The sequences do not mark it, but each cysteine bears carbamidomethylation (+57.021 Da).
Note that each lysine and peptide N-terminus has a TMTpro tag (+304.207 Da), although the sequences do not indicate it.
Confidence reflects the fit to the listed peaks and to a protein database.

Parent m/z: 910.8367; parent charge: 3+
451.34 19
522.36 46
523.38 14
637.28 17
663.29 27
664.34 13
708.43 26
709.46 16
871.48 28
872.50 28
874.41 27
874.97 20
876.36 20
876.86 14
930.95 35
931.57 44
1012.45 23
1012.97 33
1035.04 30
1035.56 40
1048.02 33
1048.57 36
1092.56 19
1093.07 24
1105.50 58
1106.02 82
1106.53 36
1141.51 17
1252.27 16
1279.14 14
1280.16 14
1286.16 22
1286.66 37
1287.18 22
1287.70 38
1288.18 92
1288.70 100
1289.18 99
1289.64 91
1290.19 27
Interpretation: AGDDSARPTIFPTLLYADAK
ID confidence: fairly high
Next best: none found
Molecular formula: C111[13C]14H198N26[15N]4O37
Calculated monoisotopic mass: 2729.4885 Da
Matched intensity: 36%
Backbone bonds with an ion: 9 of 19
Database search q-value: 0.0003
From protein: Glyoxalase family protein (KY5_1760, A0A291Q5G6)
Position in protein: 2-21
Species: Streptomyces formicae
Residues the ladder does not order: A1-D3, S5-I10, F11-L14
Explained peaks: b10 = 1288.70, b18++ = 1105.50, y2 = 522.36, b15++ = 930.95, b17++ = 1048.02, y16++ = 1035.04, y5 = 871.48, b4 = 663.29, b14++ = 874.41, y4 = 708.43, b16++ = 1012.45, y1 = 451.34, y17++ = 1092.56, y2 isotope = 523.38, b4 isotope = 664.34

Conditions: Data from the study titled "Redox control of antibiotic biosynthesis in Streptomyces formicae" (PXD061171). Organism: Streptomyces formicae. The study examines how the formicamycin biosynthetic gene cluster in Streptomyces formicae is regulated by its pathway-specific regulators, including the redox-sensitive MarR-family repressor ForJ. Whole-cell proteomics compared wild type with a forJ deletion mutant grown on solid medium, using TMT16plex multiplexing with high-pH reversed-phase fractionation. Biomass from SFM agar (5 days, cellophane) lysed in SDS, chloroform/methanol precipitation, trypsin digestion in SDC, TMT16plex labelling, pooled, high-pH reversed-phase fractionation, LC-MS/MS on Orbitrap Eclipse. Recorded for this sample: material: whole-cell biomass; medium: SFM agar; time: 5 days growth. Proteins were cut into peptides with trypsin. MS/MS on Orbitrap Eclipse, fragmentation by CID. Expect fragment mass errors of up to 0.5 m/z.